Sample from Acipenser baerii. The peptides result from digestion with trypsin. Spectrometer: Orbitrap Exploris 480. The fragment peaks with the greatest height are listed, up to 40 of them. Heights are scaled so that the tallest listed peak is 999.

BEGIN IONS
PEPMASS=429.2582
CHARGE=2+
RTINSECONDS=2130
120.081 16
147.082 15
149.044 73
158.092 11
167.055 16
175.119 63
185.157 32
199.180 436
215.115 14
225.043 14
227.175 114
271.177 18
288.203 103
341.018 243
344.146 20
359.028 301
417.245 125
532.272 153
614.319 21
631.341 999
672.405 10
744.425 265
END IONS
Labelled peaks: {"y1-17": 158.092, "y1": 175.119, "a2": 199.180, "b2": 227.175, "y2-17": 271.177, "y2": 288.203, "internal-VDE": 344.146, "y3": 417.245, "y4": 532.272, "y5-17": 614.319, "y5": 631.341, "y6": 744.425}
First choice: IIVDELR
Conf.: 75%
Competing matches: ILVDELR 20%
Observed mass: 856.502 Da